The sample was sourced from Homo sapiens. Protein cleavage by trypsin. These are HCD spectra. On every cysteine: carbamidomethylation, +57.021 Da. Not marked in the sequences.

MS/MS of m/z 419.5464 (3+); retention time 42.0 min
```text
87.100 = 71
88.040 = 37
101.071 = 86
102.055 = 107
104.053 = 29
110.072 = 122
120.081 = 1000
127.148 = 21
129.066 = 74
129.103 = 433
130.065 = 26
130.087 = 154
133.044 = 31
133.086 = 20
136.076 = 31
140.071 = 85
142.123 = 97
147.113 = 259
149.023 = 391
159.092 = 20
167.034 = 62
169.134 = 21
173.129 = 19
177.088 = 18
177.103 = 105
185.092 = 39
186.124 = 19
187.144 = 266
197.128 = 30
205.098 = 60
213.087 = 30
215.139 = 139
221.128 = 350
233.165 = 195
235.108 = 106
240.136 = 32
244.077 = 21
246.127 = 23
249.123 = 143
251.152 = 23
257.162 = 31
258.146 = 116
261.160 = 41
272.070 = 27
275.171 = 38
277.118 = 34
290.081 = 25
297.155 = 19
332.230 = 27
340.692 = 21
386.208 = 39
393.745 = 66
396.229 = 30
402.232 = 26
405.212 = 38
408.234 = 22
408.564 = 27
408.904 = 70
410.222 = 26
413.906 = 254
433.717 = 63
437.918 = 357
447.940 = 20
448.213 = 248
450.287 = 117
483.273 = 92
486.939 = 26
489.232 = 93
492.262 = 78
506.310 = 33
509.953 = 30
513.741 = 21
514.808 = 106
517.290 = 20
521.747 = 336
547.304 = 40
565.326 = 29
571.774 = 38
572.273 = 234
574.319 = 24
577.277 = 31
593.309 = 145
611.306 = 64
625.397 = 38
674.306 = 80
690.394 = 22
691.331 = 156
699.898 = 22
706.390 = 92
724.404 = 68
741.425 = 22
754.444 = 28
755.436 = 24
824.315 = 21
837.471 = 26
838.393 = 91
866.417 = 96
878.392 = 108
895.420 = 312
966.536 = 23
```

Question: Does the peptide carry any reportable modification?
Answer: No, nothing to report.

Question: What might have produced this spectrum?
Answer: ITFGFNCRNK
Reliability: 0.99
Other candidates: none found

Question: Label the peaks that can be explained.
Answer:
| m/z | ion |
|---|---|
| 147.113 | y1 |
| 261.160 | y2 |
| 691.331 | y5 |
| 838.393 | y6 |
| 895.420 | y7 |
| 448.213 | y7 2+ |
| 521.747 | y8 2+ |
| 572.273 | y9 2+ |
| 215.139 | b2 |
| 129.103 | y1-H2O |
| 130.087 | y1-NH3 |
| 674.306 | y5-NH3 |
| 878.392 | y7-NH3 |
| 197.128 | b2-H2O |
| 187.144 | a2 |
| 120.081 | Imm-F |
| 133.044 | Imm-C(cam) |

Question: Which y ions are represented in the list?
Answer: y1, y2, y5, y6, y7, y8 and y9.

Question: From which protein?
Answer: MORC family CW-type zinc finger protein 3 (MORC3, Q14149), residues 301 to 310.